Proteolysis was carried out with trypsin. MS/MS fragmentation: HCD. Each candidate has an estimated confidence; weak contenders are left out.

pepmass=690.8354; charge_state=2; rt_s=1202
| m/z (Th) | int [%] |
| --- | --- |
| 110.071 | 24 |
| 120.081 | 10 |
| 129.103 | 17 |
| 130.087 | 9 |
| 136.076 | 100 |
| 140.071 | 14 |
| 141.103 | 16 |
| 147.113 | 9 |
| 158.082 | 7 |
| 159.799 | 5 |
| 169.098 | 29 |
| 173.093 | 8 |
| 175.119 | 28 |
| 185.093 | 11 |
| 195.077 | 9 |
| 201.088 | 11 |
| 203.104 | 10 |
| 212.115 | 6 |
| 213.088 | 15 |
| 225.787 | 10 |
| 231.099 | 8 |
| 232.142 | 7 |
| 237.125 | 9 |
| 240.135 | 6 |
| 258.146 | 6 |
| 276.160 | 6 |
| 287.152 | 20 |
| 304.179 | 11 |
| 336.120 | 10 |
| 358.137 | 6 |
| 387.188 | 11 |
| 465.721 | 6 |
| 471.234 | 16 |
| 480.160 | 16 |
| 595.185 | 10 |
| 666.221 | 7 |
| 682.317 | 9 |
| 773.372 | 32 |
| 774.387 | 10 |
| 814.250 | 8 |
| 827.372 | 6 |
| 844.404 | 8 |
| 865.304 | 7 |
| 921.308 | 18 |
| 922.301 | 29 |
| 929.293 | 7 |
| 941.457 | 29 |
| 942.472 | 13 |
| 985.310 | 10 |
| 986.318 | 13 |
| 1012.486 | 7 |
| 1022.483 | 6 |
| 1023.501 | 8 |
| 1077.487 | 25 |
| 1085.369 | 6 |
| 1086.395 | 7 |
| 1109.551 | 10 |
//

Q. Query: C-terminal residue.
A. Residue: lysine (K).

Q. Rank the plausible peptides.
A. EAAPAPAPAAEEEK
Certainty: 99%

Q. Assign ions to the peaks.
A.
y7+ 773.372
y9+ 941.457
y1-H2O+ 129.103
y9++ 471.234
y7++ 387.188
b2+ 201.088
y11+ 1109.551
precursor-NH3++ 682.317
y1+ 147.113
y1-NH3+ 130.087
a2+ 173.093
y8+ 844.404
y10+ 1012.486
y2-H2O+ 258.146
y8-NH3+ 827.372
y2+ 276.160
int. AAP 240.135

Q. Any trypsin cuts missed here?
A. No site was missed.

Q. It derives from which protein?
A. Cold induced 16 (WCI16, A0A9R1FWH6), residues 101 to 114.

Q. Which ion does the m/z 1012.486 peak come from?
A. The ion observed at m/z 1012.486 is y10+. It represents the last 10 residues (APAPAAEEEK), charge 1+.

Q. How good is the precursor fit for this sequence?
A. The theoretical m/z is 690.8357, which gives an error of -0.5 ppm.